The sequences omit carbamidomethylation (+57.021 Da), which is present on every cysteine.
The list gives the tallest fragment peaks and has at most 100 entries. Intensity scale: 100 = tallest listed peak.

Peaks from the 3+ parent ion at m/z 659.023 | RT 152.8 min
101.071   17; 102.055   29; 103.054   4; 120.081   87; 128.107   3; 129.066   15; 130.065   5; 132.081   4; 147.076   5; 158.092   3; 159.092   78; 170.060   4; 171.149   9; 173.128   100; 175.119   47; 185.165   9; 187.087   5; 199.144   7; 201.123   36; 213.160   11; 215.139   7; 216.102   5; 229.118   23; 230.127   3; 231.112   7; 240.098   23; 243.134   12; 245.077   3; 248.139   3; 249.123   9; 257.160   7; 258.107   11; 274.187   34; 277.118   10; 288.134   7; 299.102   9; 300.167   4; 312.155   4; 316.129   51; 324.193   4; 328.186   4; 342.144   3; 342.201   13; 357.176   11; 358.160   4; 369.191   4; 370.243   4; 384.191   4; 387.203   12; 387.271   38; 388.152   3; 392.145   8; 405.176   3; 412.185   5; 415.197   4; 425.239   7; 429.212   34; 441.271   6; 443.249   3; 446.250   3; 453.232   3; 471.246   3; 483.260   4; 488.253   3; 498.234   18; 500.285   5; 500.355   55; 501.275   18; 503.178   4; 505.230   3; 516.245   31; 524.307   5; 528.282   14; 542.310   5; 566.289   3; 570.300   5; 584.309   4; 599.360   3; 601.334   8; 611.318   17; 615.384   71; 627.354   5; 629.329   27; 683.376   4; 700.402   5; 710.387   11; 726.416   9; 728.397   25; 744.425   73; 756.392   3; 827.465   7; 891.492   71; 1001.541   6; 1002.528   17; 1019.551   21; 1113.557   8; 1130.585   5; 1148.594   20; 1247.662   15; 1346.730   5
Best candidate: SLWELVVEQFEDLLVR 99%
Modifications: none
Formula: C92H143N21O27
Calculated monoisotopic mass: 1974.0462 Da
Share of listed intensity explained: 89%
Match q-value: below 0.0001
Observed mass: 1974.047 Da
Ion assignments: 101.071 [immonium Q], 102.055 [immonium E], 120.081 [immonium F], 158.092 [y1-NH3+], 159.092 [immonium W], 171.149 [int. VV-CO], 173.128 [a2+], 175.119 [y1+], 185.165 [int. LV-CO], 199.144 [int. VV], 201.123 [b2+], 213.160 [int. LV], 215.139 [int. EL-CO], 229.118 [int. VE], 240.098 [int. EQ-H2O], 243.134 [int. EL], 245.077 [int. ED], 249.123 [int. FE-CO], 257.160 [y2-NH3+], 258.107 [int. EQ], 274.187 [y2+], 277.118 [int. FE], 288.134 [int. WE-CO], 316.129 [int. WE], 324.193 [int. ELV-H2O], 328.186 [int. VVE], 342.201 [int. ELV], 357.176 [int. VEQ], 358.160 [int. EDL], 369.191 [b3-H2O+], 370.243 [y3-NH3+], 387.203 [b3+], 387.271 [y3+], 392.145 [int. FED], 405.176 [int. EQF], 429.212 [int. LWE], 441.271 [int. ELVV], 446.250 [y7++], 471.246 [int. EDLL], 488.253 [a4+], 498.234 [b4-H2O+], 500.355 [y4+], 501.275 [y8-H2O++], 505.230 [int. FEDL], 516.245 [b4+], 528.282 [int. WELV], 566.289 [y9-NH3++], 601.334 [a5+], 611.318 [b5-H2O+], 615.384 [y5+], 629.329 [b5+], 700.402 [a6+], 710.387 [b6-H2O+], 726.416 [y6-H2O+], 728.397 [b6+], 744.425 [y6+], 827.465 [b7+], 891.492 [y7+], 1001.541 [y8-H2O+], 1002.528 [y8-NH3+], 1019.551 [y8+], 1130.585 [y9-H2O+], 1148.594 [y9+], 1247.662 [y10+], 1346.730 [y11+]

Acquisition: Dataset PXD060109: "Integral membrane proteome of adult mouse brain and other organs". Source organism: Mus musculus. The sample: genotype: wild type; material: skeletal muscle; extract: integral membrane fraction (carbonate-extracted); time: adult. Protein cleavage by trypsin.